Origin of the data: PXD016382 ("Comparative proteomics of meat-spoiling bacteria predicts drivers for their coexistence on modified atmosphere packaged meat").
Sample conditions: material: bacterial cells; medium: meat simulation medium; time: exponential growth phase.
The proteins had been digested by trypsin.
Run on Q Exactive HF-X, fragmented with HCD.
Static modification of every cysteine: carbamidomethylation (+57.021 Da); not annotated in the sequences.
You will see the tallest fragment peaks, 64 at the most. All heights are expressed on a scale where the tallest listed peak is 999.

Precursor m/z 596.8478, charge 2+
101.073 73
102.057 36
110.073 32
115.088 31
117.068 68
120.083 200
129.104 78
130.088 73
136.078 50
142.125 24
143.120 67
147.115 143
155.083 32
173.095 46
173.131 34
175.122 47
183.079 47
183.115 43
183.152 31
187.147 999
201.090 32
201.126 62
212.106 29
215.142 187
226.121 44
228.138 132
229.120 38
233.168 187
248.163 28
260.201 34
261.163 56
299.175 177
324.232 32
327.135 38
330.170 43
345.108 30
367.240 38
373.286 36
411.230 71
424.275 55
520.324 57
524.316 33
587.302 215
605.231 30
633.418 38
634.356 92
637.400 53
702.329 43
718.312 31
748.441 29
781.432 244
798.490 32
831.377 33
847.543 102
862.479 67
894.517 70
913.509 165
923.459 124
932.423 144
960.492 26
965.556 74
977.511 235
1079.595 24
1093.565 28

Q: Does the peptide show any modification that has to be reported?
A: No reportable modification.

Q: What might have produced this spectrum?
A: INAIFGTSTIR
P(correct): 99%

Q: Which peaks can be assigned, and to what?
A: {"imm F": 120.08, "y1": 175.12, "b2": 228.14, "b3": 299.18, "y6": 634.36, "y7": 781.43, "y8": 894.52, "y9": 965.56, "y10": 1079.60}
Probably co-isolated: EAGSPLLIYTK, charge 2, m/z 596.34; its peaks: y1 147.12, b2 201.09, y2 248.16, y3 411.23, y4 524.32, y5 637.40, y7 847.54